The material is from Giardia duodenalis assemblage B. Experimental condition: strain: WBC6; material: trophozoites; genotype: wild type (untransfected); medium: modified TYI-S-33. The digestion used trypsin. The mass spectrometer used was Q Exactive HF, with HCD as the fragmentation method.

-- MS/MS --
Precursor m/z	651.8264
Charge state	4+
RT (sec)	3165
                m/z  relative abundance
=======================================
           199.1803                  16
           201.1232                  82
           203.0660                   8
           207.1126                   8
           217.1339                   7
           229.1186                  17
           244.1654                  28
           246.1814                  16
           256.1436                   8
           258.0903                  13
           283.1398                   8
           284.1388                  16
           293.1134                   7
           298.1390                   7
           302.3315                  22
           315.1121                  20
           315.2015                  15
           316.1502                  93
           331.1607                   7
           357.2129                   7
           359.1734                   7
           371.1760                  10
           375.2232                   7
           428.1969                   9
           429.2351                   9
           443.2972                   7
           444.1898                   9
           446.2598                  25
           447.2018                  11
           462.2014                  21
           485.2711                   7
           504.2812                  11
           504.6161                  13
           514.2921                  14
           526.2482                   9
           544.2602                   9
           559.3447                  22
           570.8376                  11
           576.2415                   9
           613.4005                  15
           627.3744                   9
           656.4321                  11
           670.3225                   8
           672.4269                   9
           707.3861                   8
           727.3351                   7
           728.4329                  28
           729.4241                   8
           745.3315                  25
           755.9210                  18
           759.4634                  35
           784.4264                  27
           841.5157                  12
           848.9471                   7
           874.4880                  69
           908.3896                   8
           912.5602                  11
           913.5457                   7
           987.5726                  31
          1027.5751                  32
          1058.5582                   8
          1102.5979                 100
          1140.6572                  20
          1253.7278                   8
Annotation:
ion	m/z
y(2)	244.1654
y(3)	315.2015
y(4)	443.2972
y(6)	613.4005
y(7)	728.4329
y(8)	841.5157
y(9)	912.5602
y(10)	1027.5751
y(10)++	514.2921
y(11)	1140.6572
y(11)++	570.8376
y(12)	1253.7278
y(12)++	627.3744
y(13)++	707.3861
y(14)++	755.9210
y(14)+++	504.2812
y(15)++	784.4264
y(16)++	848.9471
b(2)	203.0660
b(3)	331.1607
b(4)	462.2014
b(6)	745.3315
b(7)	908.3896
b(4)-H2O	444.1898
internal GPC[+57.0215]	315.1121
internal PC[+57.0215]L	371.1760
internal GPC[+57.0215]L	428.1969
internal PWY	447.2018
internal PWYE	576.2415
internal PC[+57.0215]LIDA	670.3225
y(14)+++ isotope	504.6161
Leading candidate: SDKMPWYEGPC[+57.0215]LIDAIDGLKAPK
Assignment confidence: 99%
Molecular formula: C117H182N28O35S2; Precursor mass error: +0.0 ppm; Share of listed intensity explained: 38%; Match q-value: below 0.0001; Species: Giardia duodenalis; Stretches of unproven order: S1-D2, P5-W6, G18-L19, P22-K23